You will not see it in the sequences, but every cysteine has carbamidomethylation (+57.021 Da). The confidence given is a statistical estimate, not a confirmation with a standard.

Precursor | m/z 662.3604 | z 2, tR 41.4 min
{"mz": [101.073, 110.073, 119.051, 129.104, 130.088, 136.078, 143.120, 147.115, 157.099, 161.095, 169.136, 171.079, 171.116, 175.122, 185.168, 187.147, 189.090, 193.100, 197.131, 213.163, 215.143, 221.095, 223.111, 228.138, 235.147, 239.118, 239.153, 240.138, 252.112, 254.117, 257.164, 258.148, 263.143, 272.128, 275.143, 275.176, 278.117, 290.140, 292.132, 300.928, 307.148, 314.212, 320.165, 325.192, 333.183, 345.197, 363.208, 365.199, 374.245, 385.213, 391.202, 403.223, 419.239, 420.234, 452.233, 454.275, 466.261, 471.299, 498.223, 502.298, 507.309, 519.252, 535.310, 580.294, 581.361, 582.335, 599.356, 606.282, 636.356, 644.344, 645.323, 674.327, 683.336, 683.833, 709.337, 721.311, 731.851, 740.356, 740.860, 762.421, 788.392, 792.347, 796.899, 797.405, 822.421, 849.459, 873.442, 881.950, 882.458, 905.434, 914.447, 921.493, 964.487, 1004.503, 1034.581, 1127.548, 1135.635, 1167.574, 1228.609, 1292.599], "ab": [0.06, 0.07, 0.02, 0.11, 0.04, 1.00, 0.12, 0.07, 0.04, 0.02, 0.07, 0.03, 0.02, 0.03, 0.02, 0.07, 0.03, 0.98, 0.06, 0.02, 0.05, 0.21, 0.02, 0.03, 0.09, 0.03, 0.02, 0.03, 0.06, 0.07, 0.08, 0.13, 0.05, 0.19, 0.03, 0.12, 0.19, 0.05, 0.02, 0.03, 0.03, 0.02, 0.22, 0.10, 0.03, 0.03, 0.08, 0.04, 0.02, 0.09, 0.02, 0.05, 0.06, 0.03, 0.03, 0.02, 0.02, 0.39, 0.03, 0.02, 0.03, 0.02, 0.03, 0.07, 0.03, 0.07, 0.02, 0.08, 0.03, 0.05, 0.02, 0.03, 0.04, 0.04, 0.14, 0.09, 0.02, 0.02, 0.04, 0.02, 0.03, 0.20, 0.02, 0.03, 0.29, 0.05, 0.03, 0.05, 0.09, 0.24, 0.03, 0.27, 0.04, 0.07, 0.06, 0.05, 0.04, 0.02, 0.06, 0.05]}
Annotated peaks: y1 +R (175.12), y3 +NY (452.23), y4 +Q (580.29), y5 +E (709.34), y6 +L (822.42), y7 +V (921.49), y8 +I (1034.58), y9 +T (1135.64), b2 +ST (189.09), b3 +T (290.14), b4 +I (403.22), b5 +V (502.30), b2-H2O (171.08), b3-H2O (272.13), b4-H2O (385.21), a2 (161.10), internal TIV (314.21), Imm-Q (101.07), Imm-Y (136.08)
Ranked matches:
- STTIVLEQNYR, probability 99%
Mods: none
Formula: C57H94N16O20
Theoretical neutral mass: 1322.6830 Da
Precursor mass error: +17.5 ppm
Matched intensity: 30%
Backbone bonds with an ion: 8 of 10
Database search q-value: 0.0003
From protein: ATP-dependent DNA helicase (pcrA, A0A2X0S2N2)
Taxon: Brochothrix thermosphacta
Residues whose order the peaks leave open: S1-T2, N9-Y10
Probable co-eluting peptide: GYGIINHTYDSYQPVQK, charge 3, m/z 661.67; its peaks: y1 (147.12), b2 (221.10), y2 (275.18), b3 (278.12), y3 (374.25), b4 (391.20), y4 (471.30), y6 (762.42), y7 (849.46), y8 (964.49), y9 (1127.55), y10 (1228.61)

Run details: Sample conditions: material: bacterial cells; medium: meat simulation medium; time: exponential growth phase. Digestion: trypsin. Measured on Q Exactive HF-X (HCD).